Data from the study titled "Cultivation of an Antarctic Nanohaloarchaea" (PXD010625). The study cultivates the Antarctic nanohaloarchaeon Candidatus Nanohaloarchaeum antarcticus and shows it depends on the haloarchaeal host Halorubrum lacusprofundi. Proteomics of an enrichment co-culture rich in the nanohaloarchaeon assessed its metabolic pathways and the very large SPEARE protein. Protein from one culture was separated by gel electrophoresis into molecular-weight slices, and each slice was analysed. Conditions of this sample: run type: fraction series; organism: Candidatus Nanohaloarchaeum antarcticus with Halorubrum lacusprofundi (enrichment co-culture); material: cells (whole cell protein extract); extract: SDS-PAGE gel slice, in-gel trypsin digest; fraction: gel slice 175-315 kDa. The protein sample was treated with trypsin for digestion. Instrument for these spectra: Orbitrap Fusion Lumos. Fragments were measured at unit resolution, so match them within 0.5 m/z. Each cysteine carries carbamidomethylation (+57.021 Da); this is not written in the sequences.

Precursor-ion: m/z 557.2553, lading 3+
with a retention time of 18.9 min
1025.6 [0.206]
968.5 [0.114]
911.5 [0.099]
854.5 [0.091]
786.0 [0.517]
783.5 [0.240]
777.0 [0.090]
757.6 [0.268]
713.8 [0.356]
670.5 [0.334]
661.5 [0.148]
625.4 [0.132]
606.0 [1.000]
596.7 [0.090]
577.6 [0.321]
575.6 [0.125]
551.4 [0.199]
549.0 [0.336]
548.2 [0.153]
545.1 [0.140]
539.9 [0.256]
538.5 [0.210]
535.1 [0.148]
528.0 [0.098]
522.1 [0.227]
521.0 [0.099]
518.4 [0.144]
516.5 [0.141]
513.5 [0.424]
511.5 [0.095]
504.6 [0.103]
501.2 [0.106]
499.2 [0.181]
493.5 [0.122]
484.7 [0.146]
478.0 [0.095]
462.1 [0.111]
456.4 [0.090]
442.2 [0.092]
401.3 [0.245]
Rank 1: VGSSEGGAGGGAASSHPER
Conf.: 99%
Modifications: none
Chemical formula: C65H104N24O28
Monoisotopic mass: 1668.7452 Da
Cleavages seen: 15 of 18
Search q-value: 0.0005
Order taken from the database: A13-S14, P17-R19
Ions assigned:
1025.6 [0.206] = y(11)
968.5 [0.114] = y(10)
911.5 [0.099] = y(9)
854.5 [0.091] = y(8)
786.0 [0.517] = y(18)^2
783.5 [0.240] = y(7)
777.0 [0.090] = y(18)-H2O^2
757.6 [0.268] = y(17)^2
713.8 [0.356] = y(16)^2
670.5 [0.334] = y(15)^2
661.5 [0.148] = y(15)-H2O^2
625.4 [0.132] = y(5)
606.0 [1.000] = y(14)^2
596.7 [0.090] = unassigned
577.6 [0.321] = y(13)^2
575.6 [0.125] = unassigned
551.4 [0.199] = p-H2O^3
549.0 [0.336] = y(12)^2
548.2 [0.153] = unassigned
545.1 [0.140] = unassigned
539.9 [0.256] = unassigned
538.5 [0.210] = y(4)
535.1 [0.148] = unassigned
528.0 [0.098] = unassigned
522.1 [0.227] = unassigned
521.0 [0.099] = unassigned
518.4 [0.144] = unassigned
516.5 [0.141] = unassigned
513.5 [0.424] = y(11)^2
511.5 [0.095] = unassigned
504.6 [0.103] = unassigned
501.2 [0.106] = unassigned
499.2 [0.181] = b(6)-H2O
493.5 [0.122] = unassigned
484.7 [0.146] = y(10)^2
478.0 [0.095] = unassigned
462.1 [0.111] = unassigned
456.4 [0.090] = y(9)^2
442.2 [0.092] = b(5)-H2O
401.3 [0.245] = y(3)